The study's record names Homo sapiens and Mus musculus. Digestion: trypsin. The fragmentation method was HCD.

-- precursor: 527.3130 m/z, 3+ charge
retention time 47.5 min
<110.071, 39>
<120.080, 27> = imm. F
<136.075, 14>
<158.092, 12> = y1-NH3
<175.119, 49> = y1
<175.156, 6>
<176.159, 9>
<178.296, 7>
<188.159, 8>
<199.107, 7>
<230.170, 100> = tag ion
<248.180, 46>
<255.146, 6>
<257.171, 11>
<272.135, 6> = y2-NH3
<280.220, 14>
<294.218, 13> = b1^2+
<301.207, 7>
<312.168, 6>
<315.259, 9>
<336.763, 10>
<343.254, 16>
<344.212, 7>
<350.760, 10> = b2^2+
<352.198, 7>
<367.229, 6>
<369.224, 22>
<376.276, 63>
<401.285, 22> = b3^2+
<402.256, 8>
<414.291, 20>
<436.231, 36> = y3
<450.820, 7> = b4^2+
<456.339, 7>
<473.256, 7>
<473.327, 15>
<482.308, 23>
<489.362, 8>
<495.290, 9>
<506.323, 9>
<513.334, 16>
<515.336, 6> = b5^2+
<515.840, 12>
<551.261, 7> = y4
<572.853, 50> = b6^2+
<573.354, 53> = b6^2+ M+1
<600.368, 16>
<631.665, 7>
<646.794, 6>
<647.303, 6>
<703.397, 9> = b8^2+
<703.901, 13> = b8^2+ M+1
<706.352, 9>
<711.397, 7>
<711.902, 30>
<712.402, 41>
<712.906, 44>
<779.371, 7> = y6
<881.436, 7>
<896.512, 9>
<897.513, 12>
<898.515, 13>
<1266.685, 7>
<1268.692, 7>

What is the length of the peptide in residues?
Peptide length = 9 residues.

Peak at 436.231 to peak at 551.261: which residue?
Between the peaks lies a gap of 115.030, matching aspartate (D), for which the residue mass is 115.027.

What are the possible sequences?
[+229.1629]-K[+229.1629]LTVEDFNR, 0.99

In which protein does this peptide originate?
TAF6-like RNA polymerase II p300/CBP-associated factor-associated factor 65 kDa subunit 6L (TAF6L, Q9Y6J9, Homo sapiens), residues 62 to 70; the same sequence is also encoded elsewhere (other genes: 1).

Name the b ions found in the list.
b1, b2, b3, b4, b5, b6 and b8.

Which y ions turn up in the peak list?
y1, y3, y4 and y6.